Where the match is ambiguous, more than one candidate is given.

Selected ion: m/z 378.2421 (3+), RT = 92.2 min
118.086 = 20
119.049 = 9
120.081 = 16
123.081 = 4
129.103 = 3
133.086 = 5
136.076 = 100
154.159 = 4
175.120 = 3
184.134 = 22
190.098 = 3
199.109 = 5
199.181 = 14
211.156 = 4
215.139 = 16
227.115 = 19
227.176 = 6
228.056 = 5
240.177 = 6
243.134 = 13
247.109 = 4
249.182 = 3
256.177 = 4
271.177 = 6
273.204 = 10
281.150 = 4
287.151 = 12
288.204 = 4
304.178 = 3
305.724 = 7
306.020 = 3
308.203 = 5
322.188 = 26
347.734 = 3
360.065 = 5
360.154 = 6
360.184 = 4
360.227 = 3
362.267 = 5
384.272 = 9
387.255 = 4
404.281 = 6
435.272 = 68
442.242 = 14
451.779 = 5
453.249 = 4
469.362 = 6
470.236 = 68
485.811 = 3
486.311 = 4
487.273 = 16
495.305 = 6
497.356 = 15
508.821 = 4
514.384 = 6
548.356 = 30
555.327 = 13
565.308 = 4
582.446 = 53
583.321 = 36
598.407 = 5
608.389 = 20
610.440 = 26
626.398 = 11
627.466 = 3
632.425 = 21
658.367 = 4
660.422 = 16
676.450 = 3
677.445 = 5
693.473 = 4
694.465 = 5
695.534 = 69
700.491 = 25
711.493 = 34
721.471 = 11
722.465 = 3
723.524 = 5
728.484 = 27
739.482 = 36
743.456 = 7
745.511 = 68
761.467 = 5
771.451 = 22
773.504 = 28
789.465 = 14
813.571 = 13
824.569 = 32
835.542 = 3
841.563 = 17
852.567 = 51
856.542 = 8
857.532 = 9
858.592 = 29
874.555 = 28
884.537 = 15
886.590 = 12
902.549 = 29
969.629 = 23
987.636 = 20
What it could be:
#1 RVKLILEYV: 0.99
Modified residues: none
Chemical formula: C54H93N13O13
Explained intensity: 28%
Backbone bonds with an ion: 7 of 8
Protein: COP9 signalosome complex subunit 6 (COPS6, Q7L5N1)
Protein positions: 234-242
Order not fixed by the main ion series: R1-V2
Fragment matches:
118.086,y(1)
120.081,b(2)-NH3++
136.076,Imm-Y
240.177,b(4)-H2O++
249.182,b(4)++
256.177,b(2)
281.150,y(2)
305.724,b(5)++
362.267,b(6)++
384.272,b(3)
469.362,a(4)
497.356,b(4)
582.446,a(5)
610.440,b(5)
695.534,a(6)
723.524,b(6)
824.569,a(7)
835.542,b(7)-NH3
852.567,b(7)

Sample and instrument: The sample originates from Homo sapiens. Recorded for this sample: material: primary tumor tissue (colon); clinical group: colorectal adenocarcinoma; extract: HLA class I peptides (W6/32 immunoprecipitation). The peptides were not produced by a protease digestion step. Mass spectrometer: Orbitrap Ascend.